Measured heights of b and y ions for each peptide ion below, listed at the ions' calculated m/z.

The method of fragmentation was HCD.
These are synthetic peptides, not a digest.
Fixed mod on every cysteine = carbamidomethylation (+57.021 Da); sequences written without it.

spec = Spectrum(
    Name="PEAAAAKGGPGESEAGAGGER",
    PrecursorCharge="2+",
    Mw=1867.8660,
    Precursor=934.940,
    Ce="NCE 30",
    m_z=[175.119, 227.103, 298.140, 369.177, 418.204, 440.214, 511.251, 546.263, 617.300, 639.346, 679.818, 696.367, 715.337, 750.856, 753.389, 786.374, 821.893, 833.375, 886.414, 1036.506, 1116.492, 1173.513, 1230.535, 1252.580, 1358.630, 1429.667, 1500.704],
    h=[56, 159, 266, 229, 36, 275, 334, 45, 120, 211, 190, 144, 109, 116, 127, 115, 355, 125, 72, 48, 241, 299, 1000, 41, 364, 228, 103],
    annotation=["y1", "b2", "b3", "b4", "y4", "b5", "b6", "y6", "y7", "b7", "y15++", "b8", "y16++", "y17++", "b9", "y18++", "y19++", "y9", "y20++", "b12", "y12", "y13", "y14", "b14", "y15", "y16", "y17"]
)

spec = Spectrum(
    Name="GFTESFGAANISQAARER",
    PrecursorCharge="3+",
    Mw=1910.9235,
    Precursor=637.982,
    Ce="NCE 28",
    m_z=[175.119, 205.097, 306.145, 435.187, 522.219, 522.781, 558.299, 593.818, 622.329, 695.863, 739.379, 803.900, 804.892, 854.424],
    h=[26, 96, 80, 9, 12, 32, 108, 92, 543, 432, 1000, 389, 82, 465],
    annotation=["y1", "b2", "b3", "b4", "b5", "y9++", "y10++", "y11++", "y12++", "y13++", "y14++", "y15++", "b16++", "y16++"]
)

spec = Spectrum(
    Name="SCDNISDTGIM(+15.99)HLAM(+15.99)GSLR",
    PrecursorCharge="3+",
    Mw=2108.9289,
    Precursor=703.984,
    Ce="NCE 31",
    m_z=[175.119, 248.070, 363.097, 432.257, 477.140, 579.292, 590.224, 609.310, 650.329, 659.834, 717.347, 760.863, 763.413, 817.405, 874.427, 931.940, 1047.507],
    h=[190, 430, 203, 51, 193, 69, 161, 164, 336, 418, 152, 1000, 178, 213, 195, 301, 73],
    annotation=["y1", "b2", "b3", "y4", "b4", "y5", "b5", "y11++", "y6", "y12++", "y13++", "y14++", "y7", "y15++", "y16++", "y17++", "y9"]
)

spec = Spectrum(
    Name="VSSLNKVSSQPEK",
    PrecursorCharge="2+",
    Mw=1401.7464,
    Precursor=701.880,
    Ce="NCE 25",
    m_z=[147.113, 187.108, 274.140, 373.208, 501.267, 508.772, 565.314, 588.299, 608.830, 628.828, 629.362, 652.346, 675.331, 728.430, 774.399, 815.462, 902.494, 1016.537, 1030.553, 1129.621, 1216.653, 1256.648],
    h=[206, 33, 39, 1000, 126, 178, 136, 192, 833, 44, 166, 703, 622, 425, 629, 63, 358, 436, 611, 57, 109, 190],
    annotation=["y1", "b2", "b3", "y3", "y4", "y9++", "y10++", "y5", "y11++", "b12++", "b6", "y12++", "y6", "b7", "y7", "b8", "y8", "y9", "b10", "y10", "y11", "b12"]
)

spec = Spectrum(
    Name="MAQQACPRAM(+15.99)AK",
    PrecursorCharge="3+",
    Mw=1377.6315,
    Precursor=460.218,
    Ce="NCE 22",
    m_z=[203.085, 331.143, 345.192, 425.207, 459.202, 460.726, 524.755, 530.239, 588.784, 624.303, 689.376],
    h=[270, 62, 61, 113, 30, 515, 460, 19, 905, 1000, 34],
    annotation=["b2", "b3", "y6++", "y7++", "b4", "y8++", "y9++", "b5", "y10++", "y11++", "y6"]
)

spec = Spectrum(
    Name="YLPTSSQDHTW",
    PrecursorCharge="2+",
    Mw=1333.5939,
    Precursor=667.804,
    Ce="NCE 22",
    m_z=[205.097, 277.155, 306.145, 374.207, 443.204, 475.255, 529.731, 558.231, 562.287, 565.759, 586.273, 649.319, 686.289, 773.321, 777.378, 860.353, 961.401, 1029.464, 1058.454, 1130.511, 1171.538],
    h=[3, 121, 6, 3, 2, 4, 1000, 4, 3, 2, 17, 6, 4, 11, 1, 20, 14, 1, 190, 1, 1],
    annotation=["y1", "b2", "y2", "b3", "y3", "b4", "y9++", "y4", "b5", "b10++", "y10++", "b6", "y5", "y6", "b7", "y7", "y8", "b9", "y9", "b10", "y10"]
)

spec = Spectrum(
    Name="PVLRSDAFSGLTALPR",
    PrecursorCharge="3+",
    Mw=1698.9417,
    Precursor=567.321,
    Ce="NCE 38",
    m_z=[175.119, 193.132, 197.128, 233.660, 272.172, 279.174, 310.213, 334.690, 370.208, 385.256, 443.743, 456.293, 466.314, 487.259, 515.769, 553.346, 557.341, 572.311, 622.835, 668.373, 670.425, 695.875, 727.446, 739.410, 752.418, 801.952, 814.478, 886.478, 961.547, 973.510, 1030.532, 1143.616, 1234.643],
    h=[131, 5, 98, 8, 290, 21, 14, 182, 114, 260, 29, 578, 34, 31, 37, 12, 1000, 11, 7, 360, 128, 10, 320, 486, 106, 76, 265, 156, 18, 39, 299, 21, 10],
    annotation=["y1", "y3++", "b2", "b4++", "y2", "y5++", "b3", "b6++", "b7++", "y3", "b8++", "y4", "b4", "b9++", "b10++", "b5", "y5", "b11++", "b12++", "b6", "y6", "y13++", "y7", "b7", "y14++", "y15++", "y8", "b8", "y9", "b9", "b10", "b11", "y12"]
)